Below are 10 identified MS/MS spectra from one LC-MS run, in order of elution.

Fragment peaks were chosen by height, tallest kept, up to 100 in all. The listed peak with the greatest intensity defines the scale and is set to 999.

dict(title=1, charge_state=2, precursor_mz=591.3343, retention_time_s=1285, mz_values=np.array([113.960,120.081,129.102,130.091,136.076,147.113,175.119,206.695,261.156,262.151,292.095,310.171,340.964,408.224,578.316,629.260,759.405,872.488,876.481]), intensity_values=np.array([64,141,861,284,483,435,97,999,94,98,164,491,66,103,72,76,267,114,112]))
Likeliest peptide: KIM[Oxidation]QEIIYK
Confidence: 90%
Interpreted peaks: 129.102 y1-H2O; 136.076 imm(Y); 147.113 y1; 310.171 y2; 759.405 b6; 872.488 b7; 876.481 y7-CH4SO

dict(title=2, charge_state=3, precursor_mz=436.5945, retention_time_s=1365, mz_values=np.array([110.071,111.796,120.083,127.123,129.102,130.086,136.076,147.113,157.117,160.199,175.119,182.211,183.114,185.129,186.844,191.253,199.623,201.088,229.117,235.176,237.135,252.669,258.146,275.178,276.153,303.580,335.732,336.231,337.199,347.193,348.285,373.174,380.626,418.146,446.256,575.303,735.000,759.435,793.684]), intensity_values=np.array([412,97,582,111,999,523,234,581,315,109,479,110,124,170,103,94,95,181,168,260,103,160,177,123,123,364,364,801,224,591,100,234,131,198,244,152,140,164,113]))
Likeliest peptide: KAHVIAIEVAEK
Confidence: 99%
Interpreted peaks: 110.071 imm(H); 129.102 y1-H2O; 130.086 y1-NH3; 147.113 y1; 183.114 b2-NH3; 258.146 y2-H2O; 275.178 b5++; 276.153 y2; 337.199 b3; 347.193 y3; 446.256 y4; 575.303 y5; 759.435 y7

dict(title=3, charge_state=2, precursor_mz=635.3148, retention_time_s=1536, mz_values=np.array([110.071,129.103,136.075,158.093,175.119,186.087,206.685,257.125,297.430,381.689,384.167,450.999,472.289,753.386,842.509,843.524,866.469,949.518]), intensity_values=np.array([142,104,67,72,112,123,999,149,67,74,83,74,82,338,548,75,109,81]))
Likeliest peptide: NAAM[Oxidation]LGYTGSIR
Confidence: 90%
Interpreted peaks: 136.075 imm(Y); 158.093 a2; 175.119 y1; 186.087 b2; 257.125 b3; 753.386 y7; 866.469 y8

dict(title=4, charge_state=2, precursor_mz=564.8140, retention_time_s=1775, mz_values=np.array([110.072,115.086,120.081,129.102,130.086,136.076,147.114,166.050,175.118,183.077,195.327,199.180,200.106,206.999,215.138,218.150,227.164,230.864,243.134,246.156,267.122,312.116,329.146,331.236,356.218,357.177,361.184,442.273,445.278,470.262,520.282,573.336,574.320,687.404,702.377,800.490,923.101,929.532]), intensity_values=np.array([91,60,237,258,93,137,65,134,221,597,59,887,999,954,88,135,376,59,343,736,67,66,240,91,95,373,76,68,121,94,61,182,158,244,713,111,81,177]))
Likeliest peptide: AQEILENIAK
Confidence: 90%
Interpreted peaks: 129.102 y1-H2O; 130.086 y1-NH3; 147.114 y1; 183.077 b2-NH3; 200.106 b2; 218.150 y2; 312.116 b3-NH3; 329.146 b3; 331.236 y3; 356.218 int(EIL); 357.177 int(LEN); 445.278 y4; 470.262 int(ILEN); 574.320 y5; 687.404 y6; 800.490 y7; 929.532 y8

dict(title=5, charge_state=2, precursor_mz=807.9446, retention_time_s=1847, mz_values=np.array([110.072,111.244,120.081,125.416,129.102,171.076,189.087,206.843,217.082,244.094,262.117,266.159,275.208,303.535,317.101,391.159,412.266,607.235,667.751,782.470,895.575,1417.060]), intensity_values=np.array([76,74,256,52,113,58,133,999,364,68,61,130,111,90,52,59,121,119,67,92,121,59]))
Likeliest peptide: SEFNEIIKEIHKK
Confidence: 90%
Interpreted peaks: 110.072 imm(H); 120.081 imm(F); 129.102 y1-H2O; 189.087 a2; 217.082 b2; 275.208 y2; 391.159 int(EFN); 412.266 y3; 607.235 b5; 895.575 y7

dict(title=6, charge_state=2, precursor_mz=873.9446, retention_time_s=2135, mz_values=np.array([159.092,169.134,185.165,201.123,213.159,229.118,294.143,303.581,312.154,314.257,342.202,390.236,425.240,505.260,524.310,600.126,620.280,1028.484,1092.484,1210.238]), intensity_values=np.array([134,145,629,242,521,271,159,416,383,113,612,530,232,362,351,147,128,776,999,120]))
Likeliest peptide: IVEVTIPVEM[Oxidation]DDGSVK
Confidence: 90%
Interpreted peaks: 185.165 a2; 201.123 int(VT); 213.159 b2; 229.118 int(VE); 342.202 b3; 390.236 y4; 505.260 y5; 524.310 b5-H2O; 1028.484 y10-CH4SO; 1092.484 y10

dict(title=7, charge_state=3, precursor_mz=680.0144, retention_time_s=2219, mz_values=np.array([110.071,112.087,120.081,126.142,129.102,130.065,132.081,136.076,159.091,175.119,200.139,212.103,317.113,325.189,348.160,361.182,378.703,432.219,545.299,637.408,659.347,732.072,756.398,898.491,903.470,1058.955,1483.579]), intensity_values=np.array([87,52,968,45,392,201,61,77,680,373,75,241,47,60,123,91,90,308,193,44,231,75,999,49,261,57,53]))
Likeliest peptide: AKELGFSATTEFPNIAGER
Confidence: 90%
Interpreted peaks: 112.087 imm(R-NH3); 120.081 imm(F); 175.119 y1; 200.139 b2; 212.103 int(PN); 325.189 int(PNI); 361.182 y3; 378.703 y7++; 432.219 y4; 545.299 y5; 659.347 y6; 756.398 y7; 903.470 y8

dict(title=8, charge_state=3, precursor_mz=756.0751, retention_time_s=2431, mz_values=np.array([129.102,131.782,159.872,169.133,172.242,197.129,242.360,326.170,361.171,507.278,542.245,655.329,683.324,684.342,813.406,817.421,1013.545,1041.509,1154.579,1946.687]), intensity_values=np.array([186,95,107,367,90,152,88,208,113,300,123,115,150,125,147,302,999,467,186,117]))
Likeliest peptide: IKEEPSEVELVPVEEEVLAK
Confidence: 90%
Interpreted peaks: 129.102 y1-H2O; 169.133 int(VP-CO); 197.129 int(VP); 326.170 int(PVE); 507.278 y9++; 542.245 int(PSEVE); 655.329 int(PSEVEL); 683.324 int(PVEEEV); 813.406 b7; 817.421 y7; 1013.545 y9; 1041.509 b9; 1154.579 b10

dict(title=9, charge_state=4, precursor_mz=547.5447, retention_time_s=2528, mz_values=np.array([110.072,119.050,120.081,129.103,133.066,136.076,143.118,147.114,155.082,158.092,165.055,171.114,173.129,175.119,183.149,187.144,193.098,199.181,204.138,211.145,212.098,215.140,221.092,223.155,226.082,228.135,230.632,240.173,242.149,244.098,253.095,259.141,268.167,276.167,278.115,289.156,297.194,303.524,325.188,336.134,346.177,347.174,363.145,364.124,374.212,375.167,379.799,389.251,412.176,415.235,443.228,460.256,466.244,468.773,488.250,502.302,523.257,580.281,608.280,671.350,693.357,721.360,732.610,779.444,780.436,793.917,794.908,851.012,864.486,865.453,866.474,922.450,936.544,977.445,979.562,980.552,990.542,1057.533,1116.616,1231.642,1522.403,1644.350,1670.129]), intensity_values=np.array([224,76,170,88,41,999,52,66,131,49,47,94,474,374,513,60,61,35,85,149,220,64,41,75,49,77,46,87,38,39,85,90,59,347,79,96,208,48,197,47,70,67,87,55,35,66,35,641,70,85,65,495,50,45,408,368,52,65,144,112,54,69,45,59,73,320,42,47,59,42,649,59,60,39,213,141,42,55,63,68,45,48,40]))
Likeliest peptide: YGGPIIGGIQDHISGGYLLTR
Confidence: 99%
Interpreted peaks: 110.072 imm(H); 136.076 imm(Y); 143.118 int(IG-CO); 155.082 int(GP); 158.092 y1-NH3; 171.114 int(IG); 175.119 y1; 183.149 int(PI-CO); 187.144 int(LT-CO); 193.098 a2; 211.145 int(PI); 215.140 int(LT); 221.092 b2; 228.135 int(IGG); 242.149 int(IQ); 253.095 int(DH); 259.141 y2-NH3; 268.167 int(GPI); 276.167 y2; 278.115 b3; 325.188 int(GGPI); 347.174 a4; 375.167 b4; 389.251 y3; 460.256 a5; 488.250 b5; 671.350 y12-H2O++; 779.444 y7; 793.917 y15++; 866.474 y8; 979.562 y9; 1116.616 y10; 1231.642 y11

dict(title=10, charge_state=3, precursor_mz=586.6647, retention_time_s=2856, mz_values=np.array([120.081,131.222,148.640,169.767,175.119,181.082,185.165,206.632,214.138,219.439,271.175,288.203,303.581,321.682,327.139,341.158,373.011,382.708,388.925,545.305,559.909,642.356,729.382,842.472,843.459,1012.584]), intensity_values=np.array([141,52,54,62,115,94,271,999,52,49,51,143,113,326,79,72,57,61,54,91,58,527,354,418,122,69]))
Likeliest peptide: VIGSIEFGILSPQEIR
Confidence: 90%
Interpreted peaks: 120.081 imm(F); 175.119 y1; 185.165 a2; 271.175 y2-NH3; 288.203 y2; 321.682 y5++; 545.305 y4; 642.356 y5; 729.382 y6; 842.472 y7; 1012.584 y9

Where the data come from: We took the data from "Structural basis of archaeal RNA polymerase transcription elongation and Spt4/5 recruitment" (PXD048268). Origin (species): Pyrococcus furiosus. Digestion protease: trypsin. The mass spectrometer used for acquisition was Q Exactive HF.